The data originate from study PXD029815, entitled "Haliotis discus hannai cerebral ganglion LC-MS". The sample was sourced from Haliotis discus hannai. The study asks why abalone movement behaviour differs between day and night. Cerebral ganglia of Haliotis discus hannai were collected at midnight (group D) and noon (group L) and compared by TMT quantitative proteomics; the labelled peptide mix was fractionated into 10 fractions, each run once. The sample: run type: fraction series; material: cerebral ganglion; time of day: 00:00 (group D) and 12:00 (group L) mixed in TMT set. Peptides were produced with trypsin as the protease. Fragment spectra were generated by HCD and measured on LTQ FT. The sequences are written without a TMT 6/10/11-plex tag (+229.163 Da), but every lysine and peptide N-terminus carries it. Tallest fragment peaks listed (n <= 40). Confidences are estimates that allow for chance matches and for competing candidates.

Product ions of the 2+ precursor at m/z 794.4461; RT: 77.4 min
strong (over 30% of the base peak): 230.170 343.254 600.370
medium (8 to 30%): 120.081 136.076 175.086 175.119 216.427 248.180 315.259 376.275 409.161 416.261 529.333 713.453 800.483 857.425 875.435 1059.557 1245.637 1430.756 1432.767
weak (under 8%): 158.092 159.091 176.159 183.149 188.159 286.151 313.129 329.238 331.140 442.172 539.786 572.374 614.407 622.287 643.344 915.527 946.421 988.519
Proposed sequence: LWAIW[Oxidation]QELQR
Match confidence: probable, 90%
Not ruled out: none in contention
Mass error: +0.3 ppm
Intensity explained: 64%
Backbone bonds with an ion: 7 of 9
Neutral mass: 1586.878 Da
Order not fixed by the main ion series: Q6-E7, L8-Q9
Fragment ions: 175.119 [y1], 416.261 [y3], 875.435 [y6], 988.519 [y7], 1059.557 [y8], 1245.637 [y9], 343.254 [b1], 529.333 [b2], 600.370 [b3], 713.453 [b4], 915.527 [b5], 158.092 [y1-NH3], 286.151 [y2-NH3], 857.425 [y6-H2O], 315.259 [a1], 572.374 [a3], 331.140 [int. W[Oxidation]Q], 159.091 [immonium W], 230.170 [intact tag]